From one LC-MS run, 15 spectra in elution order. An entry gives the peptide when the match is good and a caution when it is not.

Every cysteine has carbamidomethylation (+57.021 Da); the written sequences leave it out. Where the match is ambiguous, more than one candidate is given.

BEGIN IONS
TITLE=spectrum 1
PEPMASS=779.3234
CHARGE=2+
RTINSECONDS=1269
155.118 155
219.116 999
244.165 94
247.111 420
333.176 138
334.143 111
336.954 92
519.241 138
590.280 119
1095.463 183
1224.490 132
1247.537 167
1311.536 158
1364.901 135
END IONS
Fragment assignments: a2 (219.12) | b2 (247.11) | y12-CH4SO (1247.54) | y12 (1311.54)
Proposed peptide: M[Oxidation]VAAAPCAMDM[Oxidation]TEK (30%); else M[Oxidation]VAAAPCAM[Oxidation]DMTEK (30%)
Too few site-determining ions to place the modification firmly.

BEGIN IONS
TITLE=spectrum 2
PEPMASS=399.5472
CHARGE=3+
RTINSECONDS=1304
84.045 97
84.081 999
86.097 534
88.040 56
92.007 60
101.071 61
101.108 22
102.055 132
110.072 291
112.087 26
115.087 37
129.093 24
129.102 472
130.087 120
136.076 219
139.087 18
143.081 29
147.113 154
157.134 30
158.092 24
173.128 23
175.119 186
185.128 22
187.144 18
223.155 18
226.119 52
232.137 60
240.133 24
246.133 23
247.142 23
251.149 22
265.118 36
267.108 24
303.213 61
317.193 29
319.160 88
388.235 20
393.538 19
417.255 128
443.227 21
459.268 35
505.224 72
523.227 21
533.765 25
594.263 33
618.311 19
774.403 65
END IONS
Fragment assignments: imm. E-H2O (84.05) | imm. K-NH3 (84.08) | imm. L/I (86.10) | imm. D (88.04) | a1 (101.11) | imm. E (102.06) | imm. H (110.07) | y1-H2O (129.10) | y1-NH3 (130.09) | y1 (147.11) | b4-NH3++ (246.13) | y3 (319.16) | precursor-H2O+++ (393.54) | y5 (505.22) | y6 (618.31)
Proposed peptide: KLEHAIADGDK (90%)
Elemental formula: C51H85N15O18
Precursor mass error: +0.1 ppm
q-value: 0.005
Order not shown by the fragments: K1-A5, A7-D8, G9-D10

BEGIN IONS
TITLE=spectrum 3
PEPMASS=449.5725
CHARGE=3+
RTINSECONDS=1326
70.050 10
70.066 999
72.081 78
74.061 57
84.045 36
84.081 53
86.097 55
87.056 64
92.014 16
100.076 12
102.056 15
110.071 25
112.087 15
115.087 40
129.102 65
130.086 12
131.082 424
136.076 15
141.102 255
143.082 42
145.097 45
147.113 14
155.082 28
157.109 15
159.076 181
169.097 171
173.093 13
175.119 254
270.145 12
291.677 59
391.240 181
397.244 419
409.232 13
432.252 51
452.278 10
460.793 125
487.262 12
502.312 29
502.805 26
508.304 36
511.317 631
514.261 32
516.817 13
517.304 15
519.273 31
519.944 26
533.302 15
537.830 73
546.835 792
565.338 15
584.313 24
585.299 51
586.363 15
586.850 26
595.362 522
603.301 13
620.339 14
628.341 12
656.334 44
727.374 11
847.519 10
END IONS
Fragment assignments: imm. V (72.08) | imm. T (74.06) | imm. E-H2O (84.05) | imm. L/I (86.10) | imm. E (102.06) | imm. R-NH3 (112.09) | y1-H2O (157.11) | y1 (175.12) | y4 (432.25) | b4 (514.26) | y5 (533.30) | b5 (585.30) | y6-NH3 (603.30) | y6 (620.34) | a6 (628.34) | b6 (656.33) | b7 (727.37)
Proposed peptide: VREEAAASTGSLR (90%)
Elemental formula: C54H95N19O21
Precursor mass error: +0.5 ppm
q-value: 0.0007
Order not shown by the fragments: V1-E4, G10-L12

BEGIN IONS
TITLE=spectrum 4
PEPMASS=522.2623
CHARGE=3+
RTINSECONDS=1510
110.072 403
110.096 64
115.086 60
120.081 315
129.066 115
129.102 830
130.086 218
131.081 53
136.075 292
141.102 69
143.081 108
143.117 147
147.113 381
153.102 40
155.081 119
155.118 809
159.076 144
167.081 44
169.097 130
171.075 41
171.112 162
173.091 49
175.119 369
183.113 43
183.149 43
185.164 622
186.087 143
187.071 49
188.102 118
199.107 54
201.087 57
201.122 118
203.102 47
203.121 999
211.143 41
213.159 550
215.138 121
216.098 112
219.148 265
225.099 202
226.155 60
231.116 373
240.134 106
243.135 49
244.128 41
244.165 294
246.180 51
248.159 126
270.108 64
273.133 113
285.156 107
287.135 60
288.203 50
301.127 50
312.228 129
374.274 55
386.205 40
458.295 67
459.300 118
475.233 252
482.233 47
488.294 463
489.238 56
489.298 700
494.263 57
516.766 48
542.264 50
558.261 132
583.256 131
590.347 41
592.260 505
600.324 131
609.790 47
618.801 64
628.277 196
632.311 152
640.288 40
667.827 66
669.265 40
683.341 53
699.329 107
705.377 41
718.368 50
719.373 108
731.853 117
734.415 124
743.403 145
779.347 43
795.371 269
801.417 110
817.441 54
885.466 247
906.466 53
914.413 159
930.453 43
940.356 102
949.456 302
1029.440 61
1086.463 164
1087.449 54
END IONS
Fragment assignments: y1-H2O (129.10) | y1-NH3 (130.09) | y1 (147.11) | a2 (203.12) | b2 (231.12) | y2 (246.18) | internal VAN (285.16) | internal ANT (287.14) | y3 (374.27) | y8++ (475.23) | y13+++ (489.24) | y4 (489.30) | y5 (590.35) | y11-NH3++ (609.79) | y12++ (667.83) | y6 (705.38) | y8-CH4SO (885.47) | y8 (949.46)
Proposed peptide: VMVANTPM[Oxidation]DTDKVK (99%)
Elemental formula: C65H113N17O23S2
Precursor mass error: +0.9 ppm
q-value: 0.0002
Order not shown by the fragments: V3-T6, P7-M8

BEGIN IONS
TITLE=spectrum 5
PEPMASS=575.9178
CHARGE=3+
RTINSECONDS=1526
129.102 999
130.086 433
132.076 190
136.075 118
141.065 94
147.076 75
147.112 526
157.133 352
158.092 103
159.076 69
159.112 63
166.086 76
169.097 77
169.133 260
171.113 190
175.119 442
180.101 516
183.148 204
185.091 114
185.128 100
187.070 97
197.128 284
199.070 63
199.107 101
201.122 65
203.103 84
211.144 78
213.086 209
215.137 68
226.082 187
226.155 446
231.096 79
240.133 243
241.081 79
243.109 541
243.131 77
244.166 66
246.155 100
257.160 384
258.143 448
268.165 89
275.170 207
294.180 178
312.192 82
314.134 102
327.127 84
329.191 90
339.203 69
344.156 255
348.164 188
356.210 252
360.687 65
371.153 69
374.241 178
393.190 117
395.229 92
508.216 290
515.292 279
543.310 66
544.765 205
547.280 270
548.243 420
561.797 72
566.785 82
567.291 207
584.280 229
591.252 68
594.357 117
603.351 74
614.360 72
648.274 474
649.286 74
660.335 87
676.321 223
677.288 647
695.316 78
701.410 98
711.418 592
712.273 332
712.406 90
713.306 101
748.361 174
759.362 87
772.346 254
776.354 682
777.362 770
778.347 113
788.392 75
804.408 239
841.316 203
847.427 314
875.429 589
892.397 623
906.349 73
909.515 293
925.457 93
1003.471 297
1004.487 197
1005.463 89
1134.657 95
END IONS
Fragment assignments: y1-NH3 (158.09) | y1 (175.12) | b2-NH3 (226.08) | b2 (243.11) | y2 (246.16) | b3-NH3 (327.13) | y3-CH4SO (329.19) | b3 (344.16) | y3 (393.19) | y4 (508.22) | y5-CH4SO (591.25) | y6-CH4SO (648.27) | y6 (712.27) | y7 (841.32)
Proposed peptide: NQTPITTEEGM[Oxidation]DM[Oxidation]AR (90%)
Elemental formula: C67H112N20O29S2
Precursor mass error: -1.7 ppm
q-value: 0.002
Order not shown by the fragments: N1-Q2, P4-E8, G10-M11

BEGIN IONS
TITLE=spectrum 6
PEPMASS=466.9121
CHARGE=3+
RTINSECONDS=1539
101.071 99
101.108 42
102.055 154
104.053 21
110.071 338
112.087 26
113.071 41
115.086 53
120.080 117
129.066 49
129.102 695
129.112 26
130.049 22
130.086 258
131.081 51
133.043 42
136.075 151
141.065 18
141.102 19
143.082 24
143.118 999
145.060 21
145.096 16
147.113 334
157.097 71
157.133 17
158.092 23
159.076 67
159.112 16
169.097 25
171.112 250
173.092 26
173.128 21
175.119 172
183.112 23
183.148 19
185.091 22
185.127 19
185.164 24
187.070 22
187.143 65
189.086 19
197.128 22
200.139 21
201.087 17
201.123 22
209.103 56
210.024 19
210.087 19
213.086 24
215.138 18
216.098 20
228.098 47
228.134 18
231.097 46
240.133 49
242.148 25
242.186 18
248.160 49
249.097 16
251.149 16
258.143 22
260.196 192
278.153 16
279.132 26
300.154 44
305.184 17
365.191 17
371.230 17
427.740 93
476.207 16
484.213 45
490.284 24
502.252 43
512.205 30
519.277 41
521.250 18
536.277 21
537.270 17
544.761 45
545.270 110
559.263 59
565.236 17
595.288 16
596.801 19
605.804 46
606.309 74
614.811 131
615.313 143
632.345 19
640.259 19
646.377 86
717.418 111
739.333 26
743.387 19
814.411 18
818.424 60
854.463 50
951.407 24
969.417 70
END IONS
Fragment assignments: internal AG-CO (101.07) | imm. K (101.11) | imm. E (102.06) | imm. H (110.07) | internal AG (129.07) | y1-H2O (129.10) | y1-NH3 (130.09) | internal GT-CO (131.08) | internal GT-H2O (141.07) | a2 (143.12) | y1 (147.11) | internal VG (157.10) | internal GT (159.08) | b2 (171.11) | internal VT-CO (173.13) | internal VT-H2O (183.11) | internal TS (189.09) | a3 (200.14) | internal VT (201.12) | internal HA (209.10) | internal TE-H2O (213.09) | b3 (228.13) | internal TE (231.10) | internal VGT-H2O (240.13) | y2-H2O (242.19) | internal VGT (258.14) | y2 (260.20) | internal HAGV (365.19) | y3-H2O (371.23) | y8++ (427.74) | y4 (490.28) | y12-H2O++ (605.80) | y12++ (614.81) | y12++ 13C (615.31) | y6 (646.38) | y7 (717.42) | y8 (854.46)
Proposed peptide: AVGTSEHAGVTELK (99%)
Elemental formula: C59H99N17O22
Precursor mass error: -0.4 ppm
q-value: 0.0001
Order not shown by the fragments: A1-V2, T4-E6, G9-V10, T11-E12

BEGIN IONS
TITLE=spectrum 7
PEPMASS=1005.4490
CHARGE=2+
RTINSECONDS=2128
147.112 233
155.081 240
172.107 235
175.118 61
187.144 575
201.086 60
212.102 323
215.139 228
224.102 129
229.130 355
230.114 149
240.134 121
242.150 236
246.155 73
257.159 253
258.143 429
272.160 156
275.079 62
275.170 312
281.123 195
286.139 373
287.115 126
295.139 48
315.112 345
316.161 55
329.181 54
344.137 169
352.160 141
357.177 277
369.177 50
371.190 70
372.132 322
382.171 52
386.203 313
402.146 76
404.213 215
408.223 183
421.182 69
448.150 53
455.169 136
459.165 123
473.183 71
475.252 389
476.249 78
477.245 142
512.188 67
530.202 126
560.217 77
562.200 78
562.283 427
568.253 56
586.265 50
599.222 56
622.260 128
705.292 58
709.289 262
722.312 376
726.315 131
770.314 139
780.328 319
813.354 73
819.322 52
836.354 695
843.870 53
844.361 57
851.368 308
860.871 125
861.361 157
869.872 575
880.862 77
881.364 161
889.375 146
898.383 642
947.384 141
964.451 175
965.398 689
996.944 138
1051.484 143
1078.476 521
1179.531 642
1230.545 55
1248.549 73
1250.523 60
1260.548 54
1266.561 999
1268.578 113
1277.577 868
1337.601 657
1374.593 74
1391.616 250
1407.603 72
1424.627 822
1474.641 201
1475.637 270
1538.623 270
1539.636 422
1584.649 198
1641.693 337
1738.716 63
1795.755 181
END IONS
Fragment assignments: y1 (147.11) | internal GP (155.08) | a2 (187.14) | internal AE (201.09) | internal GPG (212.10) | b2 (215.14) | y2-H2O (257.16) | y2-NH3 (258.14) | b3 (272.16) | internal NC (275.08) | y2 (275.17) | internal PGC (315.11) | internal LEN (357.18) | internal GPGC (372.13) | y3-H2O (386.20) | internal PGCS (402.15) | y3 (404.21) | b5-H2O (408.22) | internal CSAE (448.15) | internal PGCSA (473.18) | y4 (475.25) | internal PGCSAS (560.22) | y5 (562.28) | b6-H2O (568.25) | b6 (586.27) | y6-NH3 (705.29) | y6 (722.31) | b8-H2O (726.32) | b9-H2O (813.35) | y7-NH3 (819.32) | y7 (836.35) | y16-H2O++ (860.87) | y16-NH3++ (861.36) | y16++ (869.87) | y17-H2O++ (889.38) | y17++ (898.38) | y8-H2O (947.38) | y8 (965.40) | precursor-NH3++ (996.94) | y9 (1078.48) | y10 (1179.53) | y11-H2O (1248.55) | y11 (1266.56) | y12 (1337.60) | y13-NH3 (1407.60) | y13 (1424.63) | y14 (1584.65) | y15 (1641.69) | y17 (1795.76)
Proposed peptide: TLGPGCSASTLENCSAEQK (99%)
Elemental formula: C79H132N24O33S2
Precursor mass error: +0.2 ppm
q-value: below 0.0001
Order not shown by the fragments: T1-L2

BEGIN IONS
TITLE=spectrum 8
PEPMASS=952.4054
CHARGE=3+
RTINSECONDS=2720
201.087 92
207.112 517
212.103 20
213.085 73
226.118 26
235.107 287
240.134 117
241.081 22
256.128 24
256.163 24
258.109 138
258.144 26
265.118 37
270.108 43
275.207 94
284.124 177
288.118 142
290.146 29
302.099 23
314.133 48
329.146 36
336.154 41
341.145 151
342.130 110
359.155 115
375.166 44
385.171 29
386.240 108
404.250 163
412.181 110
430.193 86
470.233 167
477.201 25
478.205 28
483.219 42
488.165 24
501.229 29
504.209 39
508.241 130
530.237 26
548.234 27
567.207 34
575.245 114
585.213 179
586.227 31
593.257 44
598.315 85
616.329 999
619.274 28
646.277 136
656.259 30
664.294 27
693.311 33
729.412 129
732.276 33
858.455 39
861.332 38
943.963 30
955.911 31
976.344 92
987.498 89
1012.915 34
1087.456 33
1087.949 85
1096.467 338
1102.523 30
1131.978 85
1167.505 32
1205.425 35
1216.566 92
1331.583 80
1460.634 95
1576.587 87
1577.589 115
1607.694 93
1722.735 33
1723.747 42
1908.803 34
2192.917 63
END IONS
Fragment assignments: internal EA (201.09) | a2 (207.11) | internal PD (213.09) | b2 (235.11) | internal AAP (240.13) | internal GEA (258.11) | internal EK (258.14) | internal YT (265.12) | internal TGE-H2O (270.11) | y2 (275.21) | internal PAD (284.12) | internal TGE (288.12) | internal DGE (302.10) | internal GEAA (329.15) | b3 (336.15) | internal PADG (341.15) | internal PDE (342.13) | internal TGEA (359.16) | b4-H2O (375.17) | y3-H2O (386.24) | y3 (404.25) | internal NDEE (488.17) | b5-H2O (504.21) | b6-H2O (575.25) | internal PADGED (585.21) | b6 (593.26) | y5-H2O (598.32) | y5 (616.33) | b7-H2O (646.28) | b7 (664.29) | y6 (729.41) | y7 (858.46) | y8 (987.50) | y19-H2O++ (1087.46) | y19-NH3++ (1087.95) | y19++ (1096.47) | y9 (1102.52) | y20++ (1131.98) | y21++ (1167.51) | y10 (1216.57) | y11 (1331.58) | y12 (1460.63) | y13 (1607.69) | y14 (1722.74) | y14 13C (1723.75) | y16 (1908.80)
Proposed peptide: AYTGEAAPADGEDFEDNDEEIPDEKK (99%)
Elemental formula: C120H175N29O52
Precursor mass error: +0.1 ppm
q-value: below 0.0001
Order not shown by the fragments: A1-Y2, G4-E5, P8-D10, G11-E12, P22-D23

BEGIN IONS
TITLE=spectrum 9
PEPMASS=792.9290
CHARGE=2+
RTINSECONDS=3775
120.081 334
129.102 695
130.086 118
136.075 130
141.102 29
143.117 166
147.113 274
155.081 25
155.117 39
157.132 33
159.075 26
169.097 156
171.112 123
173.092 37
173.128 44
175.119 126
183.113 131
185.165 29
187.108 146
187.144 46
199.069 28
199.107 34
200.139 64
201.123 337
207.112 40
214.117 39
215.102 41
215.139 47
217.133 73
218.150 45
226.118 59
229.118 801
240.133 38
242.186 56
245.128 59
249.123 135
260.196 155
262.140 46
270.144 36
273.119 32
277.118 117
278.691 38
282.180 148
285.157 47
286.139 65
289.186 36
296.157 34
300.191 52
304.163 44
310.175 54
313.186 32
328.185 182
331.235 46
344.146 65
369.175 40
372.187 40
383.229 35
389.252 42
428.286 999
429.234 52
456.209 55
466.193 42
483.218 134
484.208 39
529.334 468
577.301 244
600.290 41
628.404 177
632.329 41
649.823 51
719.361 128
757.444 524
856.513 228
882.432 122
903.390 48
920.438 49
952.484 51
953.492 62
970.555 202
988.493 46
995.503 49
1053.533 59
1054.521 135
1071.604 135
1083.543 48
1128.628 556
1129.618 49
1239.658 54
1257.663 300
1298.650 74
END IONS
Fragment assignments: y1-H2O (129.10) | y1-NH3 (130.09) | internal PA-CO (141.10) | y1 (147.11) | internal GT (159.08) | internal PA (169.10) | internal TP-CO (171.11) | internal DV-CO (187.11) | internal TP (199.11) | a2 (201.12) | internal NV (214.12) | internal DV (215.10) | b2 (229.12) | y2-H2O (242.19) | y2 (260.20) | internal TPA (270.14) | internal GTN (273.12) | internal PAL (282.18) | internal VEG (286.14) | a3 (300.19) | b3-H2O (310.18) | b3 (328.19) | y3 (331.24) | internal DVE (344.15) | internal GTNV (372.19) | internal TPAL (383.23) | y4 (428.29) | internal VEVT (429.23) | y5 (529.33) | y6 (628.40) | y7 (757.44) | y8 (856.51) | y9 (970.56) | y10 (1071.60) | y11 (1128.63) | y12-H2O (1239.66) | y12 (1257.66)
Proposed peptide: LDVEGTNVEVTPALK (99%)
Elemental formula: C69H117N17O25
Precursor mass error: +1.8 ppm
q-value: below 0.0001
Order not shown by the fragments: L1-D2

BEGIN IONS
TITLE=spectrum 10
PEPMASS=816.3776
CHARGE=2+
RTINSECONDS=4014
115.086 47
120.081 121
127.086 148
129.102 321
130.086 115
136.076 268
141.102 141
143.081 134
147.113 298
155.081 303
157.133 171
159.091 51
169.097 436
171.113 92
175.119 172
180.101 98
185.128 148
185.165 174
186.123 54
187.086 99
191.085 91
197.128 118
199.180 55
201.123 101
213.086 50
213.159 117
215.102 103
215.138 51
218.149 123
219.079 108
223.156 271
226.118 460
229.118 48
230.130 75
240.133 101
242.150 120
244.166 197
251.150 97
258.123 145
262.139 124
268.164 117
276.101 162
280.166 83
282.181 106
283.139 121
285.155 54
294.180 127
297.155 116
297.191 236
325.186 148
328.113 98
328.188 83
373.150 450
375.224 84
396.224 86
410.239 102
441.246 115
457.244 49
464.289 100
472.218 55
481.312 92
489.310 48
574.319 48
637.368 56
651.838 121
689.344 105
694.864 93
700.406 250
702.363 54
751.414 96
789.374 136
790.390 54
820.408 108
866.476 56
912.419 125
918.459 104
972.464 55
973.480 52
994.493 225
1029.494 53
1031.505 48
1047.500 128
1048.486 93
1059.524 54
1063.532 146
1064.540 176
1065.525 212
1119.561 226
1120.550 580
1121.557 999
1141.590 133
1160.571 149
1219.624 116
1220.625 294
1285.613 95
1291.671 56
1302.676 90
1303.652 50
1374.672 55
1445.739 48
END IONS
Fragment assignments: imm. F (120.08) | y1-H2O (129.10) | y1-NH3 (130.09) | imm. Y (136.08) | y1 (147.11) | a2 (191.09) | b2 (219.08) | b3 (276.10) | y2 (294.18) | y3 (441.25) | y5 (637.37) | y6 (751.41) | y9 (994.49) | y10 (1065.53) | y12 (1285.61)
Proposed peptide: SMGAGYAGADNPVFFK (90%)
Elemental formula: C74H106N18O22S
Precursor mass error: -2.7 ppm
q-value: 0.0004
Order not shown by the fragments: S1-M2, G5-Y6, G8-D10, P12-V13

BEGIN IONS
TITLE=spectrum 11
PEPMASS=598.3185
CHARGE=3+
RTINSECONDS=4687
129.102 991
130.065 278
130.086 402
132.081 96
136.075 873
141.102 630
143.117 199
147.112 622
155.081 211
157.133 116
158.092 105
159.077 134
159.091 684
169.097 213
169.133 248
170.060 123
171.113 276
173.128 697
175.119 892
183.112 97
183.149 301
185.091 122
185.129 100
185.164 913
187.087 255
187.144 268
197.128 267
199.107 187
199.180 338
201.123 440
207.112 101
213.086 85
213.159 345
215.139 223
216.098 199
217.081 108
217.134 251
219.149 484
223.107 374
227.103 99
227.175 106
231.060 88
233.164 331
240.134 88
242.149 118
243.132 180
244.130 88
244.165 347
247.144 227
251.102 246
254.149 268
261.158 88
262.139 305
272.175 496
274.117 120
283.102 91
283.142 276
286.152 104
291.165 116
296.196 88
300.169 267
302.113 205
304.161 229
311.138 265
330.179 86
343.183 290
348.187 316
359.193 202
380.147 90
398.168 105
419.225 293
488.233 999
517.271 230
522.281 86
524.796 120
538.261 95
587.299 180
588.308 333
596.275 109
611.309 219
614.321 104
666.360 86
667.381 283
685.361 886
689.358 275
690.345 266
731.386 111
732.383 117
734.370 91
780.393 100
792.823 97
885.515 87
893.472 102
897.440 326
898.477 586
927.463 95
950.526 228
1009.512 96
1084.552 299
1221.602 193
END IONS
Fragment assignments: y1-NH3 (158.09) | imm. W (159.09) | y1 (175.12) | a2 (185.16) | b2 (213.16) | internal GVP (254.15) | internal PAN (283.14) | b3-CH4SO (296.20) | y6++ (343.18) | y4 (517.27) | y5 (588.31) | y11++ (611.31) | y6 (685.36) | y9 (898.48) | y10 (1084.55) | y11 (1221.60)
Proposed peptide: VIM[Oxidation]IVHWGGVPANLDR (90%)
Elemental formula: C81H129N23O21S
Precursor mass error: -6.5 ppm
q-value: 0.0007
Order not shown by the fragments: V1-I2, M3-V5, G8-V10, N13-D15

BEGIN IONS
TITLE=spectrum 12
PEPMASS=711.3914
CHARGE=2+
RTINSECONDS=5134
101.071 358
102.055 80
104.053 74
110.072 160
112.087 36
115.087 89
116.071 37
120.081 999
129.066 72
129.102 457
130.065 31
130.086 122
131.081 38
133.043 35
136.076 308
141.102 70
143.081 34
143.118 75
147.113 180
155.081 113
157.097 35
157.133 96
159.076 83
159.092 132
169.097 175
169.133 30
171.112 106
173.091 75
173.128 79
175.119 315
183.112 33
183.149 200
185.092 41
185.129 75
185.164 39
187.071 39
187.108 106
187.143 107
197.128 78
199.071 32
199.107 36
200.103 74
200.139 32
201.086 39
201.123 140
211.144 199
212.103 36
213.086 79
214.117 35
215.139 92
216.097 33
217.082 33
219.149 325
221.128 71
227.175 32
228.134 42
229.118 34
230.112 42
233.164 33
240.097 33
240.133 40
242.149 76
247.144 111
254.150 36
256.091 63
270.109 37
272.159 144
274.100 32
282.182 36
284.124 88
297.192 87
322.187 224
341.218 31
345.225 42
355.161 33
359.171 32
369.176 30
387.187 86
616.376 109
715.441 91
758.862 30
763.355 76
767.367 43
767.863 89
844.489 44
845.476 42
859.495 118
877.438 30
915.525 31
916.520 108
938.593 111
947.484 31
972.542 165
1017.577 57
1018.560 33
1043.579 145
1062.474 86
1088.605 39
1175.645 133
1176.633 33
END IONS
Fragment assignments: imm. R-NH3 (112.09) | imm. F (120.08) | y1 (175.12) | internal ATG-H2O (212.10) | a2 (219.15) | internal ATG (230.11) | b2 (247.14) | y2 (322.19) | y7 (859.50) | y8 (916.52) | y9 (1017.58) | y10 (1088.61) | y11 (1175.65)
Proposed peptide: FVSATGPILVDFR (99%)
Elemental formula: C67H104N16O18
Precursor mass error: -2.3 ppm
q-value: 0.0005
Order not shown by the fragments: F1-V2, P7-D11

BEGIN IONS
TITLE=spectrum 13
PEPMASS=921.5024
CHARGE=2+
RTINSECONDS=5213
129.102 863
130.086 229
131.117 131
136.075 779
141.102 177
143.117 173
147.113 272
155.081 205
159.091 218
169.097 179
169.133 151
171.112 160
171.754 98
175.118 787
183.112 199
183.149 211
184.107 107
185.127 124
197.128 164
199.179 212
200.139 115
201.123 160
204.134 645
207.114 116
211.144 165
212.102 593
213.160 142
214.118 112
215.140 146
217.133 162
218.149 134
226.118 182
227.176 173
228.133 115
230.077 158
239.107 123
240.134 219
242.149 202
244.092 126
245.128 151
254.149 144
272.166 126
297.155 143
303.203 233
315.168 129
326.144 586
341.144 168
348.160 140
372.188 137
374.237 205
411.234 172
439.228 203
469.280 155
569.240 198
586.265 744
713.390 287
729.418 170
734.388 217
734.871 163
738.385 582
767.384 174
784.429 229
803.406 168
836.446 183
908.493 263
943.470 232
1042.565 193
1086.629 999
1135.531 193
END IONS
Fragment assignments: y1-H2O (129.10) | y1-NH3 (130.09) | a2 (143.12) | y1 (147.11) | b2 (171.11) | y2 (204.13) | y3 (303.20) | y4 (374.24) | y7 (729.42) | y15++ (836.45) | y10 (1086.63)
Proposed peptide: GIPNNLM[Oxidation]PFIQQVAVGK (90%)
Elemental formula: C83H136N22O23S
Precursor mass error: +1.8 ppm
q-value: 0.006
Order not shown by the fragments: G1-I2, P3-M7, P8-I10, Q11-V13

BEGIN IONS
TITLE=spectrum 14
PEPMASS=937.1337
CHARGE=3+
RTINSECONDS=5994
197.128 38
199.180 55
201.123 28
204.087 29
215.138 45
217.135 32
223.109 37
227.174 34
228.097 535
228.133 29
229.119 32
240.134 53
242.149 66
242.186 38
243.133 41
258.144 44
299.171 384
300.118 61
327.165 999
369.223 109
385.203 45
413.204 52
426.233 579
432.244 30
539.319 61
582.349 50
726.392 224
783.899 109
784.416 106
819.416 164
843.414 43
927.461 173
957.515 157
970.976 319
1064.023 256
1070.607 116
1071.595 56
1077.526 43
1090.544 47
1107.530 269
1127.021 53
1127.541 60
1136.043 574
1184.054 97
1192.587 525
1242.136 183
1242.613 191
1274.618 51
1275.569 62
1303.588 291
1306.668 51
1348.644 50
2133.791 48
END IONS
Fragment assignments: internal EV-CO (201.12) | b2 (228.10) | internal EV (229.12) | internal LGS-H2O (240.13) | internal LGS (258.14) | a3 (299.17) | b3 (327.17) | y3 (369.22) | b4 (426.23) | b5 (539.32) | y5 (582.35) | y15++ (783.90) | y16++ (819.42) | y18++ (927.46) | y19++ (970.98) | y20++ (1064.02) | y21++ (1107.53) | y22-H2O++ (1127.02) | y22-NH3++ (1127.54) | y22++ (1136.04) | y23-NH3++ (1184.05) | y23++ (1192.59) | y24++ (1242.14)
Proposed peptide: [Acetyl]-ANVVLGSWSSEAPFSAAEVGPEGRPPR (90%)
Elemental formula: C124H189N35O40
Precursor mass error: -1.4 ppm
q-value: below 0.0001
Order not shown by the fragments: A1-N2, S10-E11, P13-E22, G23-R24, P25-R27

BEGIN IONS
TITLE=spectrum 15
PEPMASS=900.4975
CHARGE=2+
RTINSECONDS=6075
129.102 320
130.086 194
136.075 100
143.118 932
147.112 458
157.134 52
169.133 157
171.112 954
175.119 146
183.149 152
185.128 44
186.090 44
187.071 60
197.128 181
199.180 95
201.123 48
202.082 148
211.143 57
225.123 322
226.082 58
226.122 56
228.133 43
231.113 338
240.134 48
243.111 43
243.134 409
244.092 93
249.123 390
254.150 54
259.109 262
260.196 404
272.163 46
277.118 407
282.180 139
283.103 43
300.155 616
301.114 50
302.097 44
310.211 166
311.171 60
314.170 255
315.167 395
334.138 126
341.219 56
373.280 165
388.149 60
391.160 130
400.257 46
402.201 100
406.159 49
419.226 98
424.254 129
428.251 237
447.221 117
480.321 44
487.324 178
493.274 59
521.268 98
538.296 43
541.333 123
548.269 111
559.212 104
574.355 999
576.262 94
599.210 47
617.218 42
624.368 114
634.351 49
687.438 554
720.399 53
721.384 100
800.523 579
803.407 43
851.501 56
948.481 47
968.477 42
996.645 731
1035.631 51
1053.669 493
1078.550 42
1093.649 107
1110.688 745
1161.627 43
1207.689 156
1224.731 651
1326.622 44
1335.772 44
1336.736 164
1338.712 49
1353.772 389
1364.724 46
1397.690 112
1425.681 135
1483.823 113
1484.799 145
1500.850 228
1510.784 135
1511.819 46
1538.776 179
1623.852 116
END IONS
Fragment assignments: y1-H2O (129.10) | y1-NH3 (130.09) | a2 (143.12) | y1 (147.11) | internal PV-CO (169.13) | b2 (171.11) | internal PV (197.13) | internal IS (201.12) | internal SN (202.08) | internal IE-H2O (225.12) | internal EN-H2O (226.08) | internal NL (228.13) | internal IE (243.13) | internal EN (244.09) | internal EF-CO (249.12) | internal GPV (254.15) | internal EF-H2O (259.11) | y2 (260.20) | a3 (272.16) | internal EF (277.12) | internal ENG-H2O (283.10) | b3 (300.16) | internal ENG (301.11) | internal PVL (310.21) | internal GGPV (311.17) | internal ISN (315.17) | internal NLI (341.22) | y3 (373.28) | internal EFE-H2O (388.15) | internal FEN (391.16) | internal EFE (406.16) | a4 (419.23) | internal LISN (428.25) | b4 (447.22) | y4 (487.32) | a5 (548.27) | y5 (574.36) | b5 (576.26) | internal PVLISN (624.37) | y6 (687.44) | y7 (800.52) | y9 (996.65) | y10 (1053.67) | y11 (1110.69) | y12 (1224.73) | y13-H2O (1335.77) | y13-NH3 (1336.74) | y13 (1353.77) | y14-NH3 (1483.82) | y14 (1500.85)
Proposed peptide: GIEFENGGPVLISNLIK (99%)
Elemental formula: C82H134N20O25
Precursor mass error: -1.4 ppm
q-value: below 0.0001
Order not shown by the fragments: G1-I2, P9-V10

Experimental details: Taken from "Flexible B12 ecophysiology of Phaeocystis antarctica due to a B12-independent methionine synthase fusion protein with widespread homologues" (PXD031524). Sample organism: Phaeocystis antarctica. Proteins were proteolysed with trypsin. MS used: Q Exactive.